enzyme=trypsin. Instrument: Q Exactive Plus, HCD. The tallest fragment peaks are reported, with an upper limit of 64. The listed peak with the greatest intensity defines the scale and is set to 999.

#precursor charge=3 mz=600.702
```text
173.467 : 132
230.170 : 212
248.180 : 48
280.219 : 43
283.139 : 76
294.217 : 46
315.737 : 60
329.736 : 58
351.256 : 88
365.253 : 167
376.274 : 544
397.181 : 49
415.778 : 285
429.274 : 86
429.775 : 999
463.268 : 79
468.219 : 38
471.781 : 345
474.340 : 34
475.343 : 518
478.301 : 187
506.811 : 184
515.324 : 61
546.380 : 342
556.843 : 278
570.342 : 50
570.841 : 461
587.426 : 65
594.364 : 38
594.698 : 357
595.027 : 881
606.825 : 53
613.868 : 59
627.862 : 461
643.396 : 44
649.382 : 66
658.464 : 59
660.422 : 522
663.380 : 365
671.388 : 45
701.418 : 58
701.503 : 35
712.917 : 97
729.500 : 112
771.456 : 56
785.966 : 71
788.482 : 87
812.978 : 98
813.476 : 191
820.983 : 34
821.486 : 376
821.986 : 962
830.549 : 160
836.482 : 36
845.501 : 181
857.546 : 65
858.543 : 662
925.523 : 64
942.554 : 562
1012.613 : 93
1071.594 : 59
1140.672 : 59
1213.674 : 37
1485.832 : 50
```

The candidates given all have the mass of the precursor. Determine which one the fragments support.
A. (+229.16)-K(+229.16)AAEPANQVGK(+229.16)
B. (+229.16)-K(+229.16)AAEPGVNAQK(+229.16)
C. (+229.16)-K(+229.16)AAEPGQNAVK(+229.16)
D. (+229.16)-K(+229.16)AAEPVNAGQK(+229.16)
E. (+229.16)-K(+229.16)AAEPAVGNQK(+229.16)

(+229.16)-K(+229.16)AAEPGQNAVK(+229.16) (C).

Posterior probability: 0.99
Annotated peaks:
429.775,b4^2+
595.027,precursor-17^3+
858.543,b4
942.554,y7
376.274,y1
660.422,y4
475.343,y2
627.862,b8^2+
570.841,b7^2+
663.380,b9^2+
594.698,precursor-18^3+
471.781,y7^2+
546.380,y3
230.170,whole tag
478.301,b5^2+
506.811,b6^2+
845.501,y6
365.253,b3^2+
830.549,a4
729.500,b3
712.917,b10^2+
1012.613,b6
788.482,y5
463.268,y7-17^2+
283.139,PGQ internal
587.426,b1
925.523,y7-17
658.464,b2
1140.672,b7
1071.594,y8
329.736,b2^2+
771.456,y5-17
397.181,PGQN internal
294.217,b1^2+
643.396,y4-17
468.219,PGQNA internal
1213.674,y10
701.503,a3